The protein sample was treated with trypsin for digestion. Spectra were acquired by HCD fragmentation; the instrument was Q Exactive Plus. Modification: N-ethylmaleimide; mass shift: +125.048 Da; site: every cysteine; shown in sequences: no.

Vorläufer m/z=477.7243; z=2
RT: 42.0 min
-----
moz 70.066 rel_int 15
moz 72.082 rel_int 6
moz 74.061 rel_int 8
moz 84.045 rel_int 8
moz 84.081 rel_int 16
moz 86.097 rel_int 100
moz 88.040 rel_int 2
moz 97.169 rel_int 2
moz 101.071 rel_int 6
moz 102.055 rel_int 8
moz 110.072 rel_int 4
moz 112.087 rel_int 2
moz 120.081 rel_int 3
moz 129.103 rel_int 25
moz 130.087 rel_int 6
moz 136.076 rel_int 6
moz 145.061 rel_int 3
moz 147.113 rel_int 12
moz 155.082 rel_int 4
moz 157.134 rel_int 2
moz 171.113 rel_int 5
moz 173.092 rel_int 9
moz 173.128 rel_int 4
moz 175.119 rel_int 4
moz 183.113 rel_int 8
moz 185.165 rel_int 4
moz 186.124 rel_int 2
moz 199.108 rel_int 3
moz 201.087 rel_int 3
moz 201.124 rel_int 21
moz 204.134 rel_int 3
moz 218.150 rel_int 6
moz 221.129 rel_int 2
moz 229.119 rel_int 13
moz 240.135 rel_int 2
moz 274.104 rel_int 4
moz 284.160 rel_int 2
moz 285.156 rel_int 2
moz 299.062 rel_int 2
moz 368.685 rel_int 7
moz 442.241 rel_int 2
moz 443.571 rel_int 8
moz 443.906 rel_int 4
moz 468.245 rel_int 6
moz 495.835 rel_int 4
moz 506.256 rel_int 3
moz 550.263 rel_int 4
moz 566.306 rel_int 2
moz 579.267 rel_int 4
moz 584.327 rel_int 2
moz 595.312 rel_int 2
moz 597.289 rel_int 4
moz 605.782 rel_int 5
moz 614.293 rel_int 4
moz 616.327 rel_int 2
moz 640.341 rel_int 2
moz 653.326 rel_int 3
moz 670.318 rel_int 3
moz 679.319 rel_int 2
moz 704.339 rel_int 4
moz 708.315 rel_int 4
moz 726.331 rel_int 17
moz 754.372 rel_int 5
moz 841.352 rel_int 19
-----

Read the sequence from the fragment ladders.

Precursor m/z 477.7243, charge 2+, neutral mass 953.434 Da.

Beginning at water plus a proton (19.018), read the y ions from the C-terminus:
y1 147.113: +128.095 = K
y2 218.150: +71.037 = A
y4 468.245: +250.095 = possibly S + Y
y5 597.289: +129.044 = E
y6 726.331: +129.042 = E
y7 841.352: +115.021 = D
MH+ exceeds the last y ion by 113.09, corresponding to L/I

Putting the steps together: LDEE[250.095]AK. This is not a full sequence. Leu and Ile weigh the same, so both are written L.

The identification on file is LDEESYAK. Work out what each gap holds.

250.095 = SY (calculated 250.095)
The whole peptide comes to 953.434 Da, against 953.434 measured.

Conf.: confident
Identified fragments: 147.113 is y(1) +K; 218.150 is y(2) +A; 468.245 is y(4) +SY; 597.289 is y(5) +E; 726.331 is y(6) +E; 841.352 is y(7) +D; 229.119 is b(2) +LD; 129.103 is y(1)-H2O; 130.087 is y(1)-NH3; 708.315 is y(6)-H2O; 201.124 is a(2); 84.045 is imm(E-H2O); 84.081 is imm(K-NH3); 86.097 is imm(L/I); 88.040 is imm(D); 102.055 is imm(E); 136.076 is imm(Y)